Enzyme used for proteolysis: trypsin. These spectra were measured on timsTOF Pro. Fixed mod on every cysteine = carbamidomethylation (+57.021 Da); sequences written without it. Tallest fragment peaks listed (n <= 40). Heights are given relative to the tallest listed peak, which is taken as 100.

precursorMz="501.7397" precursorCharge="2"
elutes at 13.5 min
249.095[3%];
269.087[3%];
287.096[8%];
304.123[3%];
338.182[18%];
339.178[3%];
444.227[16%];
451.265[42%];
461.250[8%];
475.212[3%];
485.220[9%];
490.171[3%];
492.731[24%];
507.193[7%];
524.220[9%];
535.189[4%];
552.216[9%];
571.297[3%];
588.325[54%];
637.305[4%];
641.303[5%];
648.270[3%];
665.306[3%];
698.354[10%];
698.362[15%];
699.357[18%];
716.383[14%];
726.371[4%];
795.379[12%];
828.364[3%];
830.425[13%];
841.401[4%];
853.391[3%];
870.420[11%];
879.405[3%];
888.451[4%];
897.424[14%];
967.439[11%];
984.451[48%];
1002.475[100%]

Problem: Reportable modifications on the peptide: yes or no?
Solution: None.

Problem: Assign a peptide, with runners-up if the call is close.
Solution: DGNQHLYR - 0.99

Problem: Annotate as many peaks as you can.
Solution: 269.087 -> b_3-H2O | 287.096 -> b_3 | 338.182 -> y_2 | 444.227 -> y_7++ | 451.265 -> y_3 | 492.731 -> p-H2O++ | 524.220 -> a_5 | 535.189 -> b_5-NH3 | 552.216 -> b_5 | 571.297 -> y_4-NH3 | 588.325 -> y_4 | 637.305 -> a_6 | 648.270 -> b_6-NH3 | 665.306 -> b_6 | 699.357 -> y_5-NH3 | 716.383 -> y_5 | 828.364 -> b_7 | 830.425 -> y_6 | 870.420 -> y_7-NH3 | 1002.475 -> p

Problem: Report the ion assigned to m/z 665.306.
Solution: The peak at m/z 665.306 is assigned to b_6, which represents the first 6 residues (DGNQHL), charge 1+.

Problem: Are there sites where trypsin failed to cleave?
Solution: None present.